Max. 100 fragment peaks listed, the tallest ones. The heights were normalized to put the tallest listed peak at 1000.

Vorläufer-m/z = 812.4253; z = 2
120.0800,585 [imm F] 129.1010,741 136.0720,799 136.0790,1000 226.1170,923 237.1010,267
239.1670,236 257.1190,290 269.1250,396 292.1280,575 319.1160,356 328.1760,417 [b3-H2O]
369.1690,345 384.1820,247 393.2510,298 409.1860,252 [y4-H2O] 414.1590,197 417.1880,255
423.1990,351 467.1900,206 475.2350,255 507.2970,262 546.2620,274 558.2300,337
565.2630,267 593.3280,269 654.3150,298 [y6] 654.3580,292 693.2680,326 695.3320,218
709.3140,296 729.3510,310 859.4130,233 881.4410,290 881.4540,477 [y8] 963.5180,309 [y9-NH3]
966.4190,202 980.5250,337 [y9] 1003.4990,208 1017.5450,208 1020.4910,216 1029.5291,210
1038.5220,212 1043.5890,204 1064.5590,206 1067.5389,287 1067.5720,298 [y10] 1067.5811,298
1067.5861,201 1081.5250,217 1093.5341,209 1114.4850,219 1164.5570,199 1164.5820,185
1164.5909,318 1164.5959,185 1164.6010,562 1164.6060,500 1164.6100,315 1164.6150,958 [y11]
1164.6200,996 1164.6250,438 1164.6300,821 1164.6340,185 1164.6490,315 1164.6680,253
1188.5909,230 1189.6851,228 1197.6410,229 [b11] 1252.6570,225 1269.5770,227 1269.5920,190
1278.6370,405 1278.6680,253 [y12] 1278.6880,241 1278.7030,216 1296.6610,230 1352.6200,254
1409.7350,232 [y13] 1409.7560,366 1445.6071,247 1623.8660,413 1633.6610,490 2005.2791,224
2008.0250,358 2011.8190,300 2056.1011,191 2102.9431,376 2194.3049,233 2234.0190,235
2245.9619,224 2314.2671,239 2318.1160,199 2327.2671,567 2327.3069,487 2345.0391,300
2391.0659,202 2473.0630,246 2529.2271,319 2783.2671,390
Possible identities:
  ITMNPSVVQRAFGGF [fairly confident, 90%]
Chemical formula: C73H114N20O20S
Bond coverage: 8 of 14
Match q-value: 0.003
Source protein: CMP-N-acetylneuraminate-poly-alpha-2,8-sialyltransferase (ST8SIA4, Q92187)
Order not fixed by the main ion series: I1-T2, V8-Q9, R10-A11, F12-F15

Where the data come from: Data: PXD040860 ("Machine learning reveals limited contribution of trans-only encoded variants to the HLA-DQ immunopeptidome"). The sample comes from Homo sapiens. Experimental condition: run type: fraction series; strain: IHW09090; material: HLA-homozygous B lymphoblastoid cells; medium: RPMI with 15% fetal bovine serum and sodium pyruvate; extract: HLA-DQ-bound peptides (SPVL3 antibody affinity eluate); fraction: RP-HPLC fraction 25. The peptides were measured without protease digestion. Tandem mass spectra were obtained on TripleTOF 5600.